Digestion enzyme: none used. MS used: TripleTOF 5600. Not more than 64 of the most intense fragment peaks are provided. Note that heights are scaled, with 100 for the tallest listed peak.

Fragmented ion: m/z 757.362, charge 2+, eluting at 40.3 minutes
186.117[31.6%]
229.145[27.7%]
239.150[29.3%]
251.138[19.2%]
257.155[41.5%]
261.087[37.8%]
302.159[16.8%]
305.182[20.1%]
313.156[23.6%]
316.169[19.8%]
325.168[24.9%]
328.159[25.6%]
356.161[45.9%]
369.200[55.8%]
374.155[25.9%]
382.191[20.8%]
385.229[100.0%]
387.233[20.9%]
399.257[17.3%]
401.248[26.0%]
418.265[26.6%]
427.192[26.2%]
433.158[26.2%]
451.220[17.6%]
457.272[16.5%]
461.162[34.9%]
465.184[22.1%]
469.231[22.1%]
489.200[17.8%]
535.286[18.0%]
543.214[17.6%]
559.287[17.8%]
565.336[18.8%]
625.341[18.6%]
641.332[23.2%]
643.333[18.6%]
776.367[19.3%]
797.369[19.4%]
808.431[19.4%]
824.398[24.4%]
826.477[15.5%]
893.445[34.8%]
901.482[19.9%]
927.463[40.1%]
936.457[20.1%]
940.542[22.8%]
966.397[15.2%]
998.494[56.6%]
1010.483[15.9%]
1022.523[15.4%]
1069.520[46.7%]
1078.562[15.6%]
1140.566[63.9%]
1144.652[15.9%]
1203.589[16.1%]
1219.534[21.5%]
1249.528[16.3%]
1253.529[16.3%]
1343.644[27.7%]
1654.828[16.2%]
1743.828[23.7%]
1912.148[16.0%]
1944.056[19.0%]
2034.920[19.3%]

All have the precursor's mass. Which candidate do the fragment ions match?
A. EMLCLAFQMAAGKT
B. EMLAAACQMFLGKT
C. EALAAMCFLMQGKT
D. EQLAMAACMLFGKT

Best fit: B
How many b and y ions does each candidate match? 4 for A, 8 for B, 2 for C and 2 for D.

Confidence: confident, 99%
Labelled peaks:
- y(11), 1140.566
- y(9), 998.494
- y(10), 1069.520
- b(3)-H2O, 356.161
- y(8), 927.463
- b(2), 261.087
- y(4), 418.265
- b(4)-H2O, 427.192
- y(4)-NH3, 401.248
- int AACQ, 374.155
- y(3), 305.182
- int MLA, 316.169
- y(5), 565.336
- b(12)-NH3, 1249.528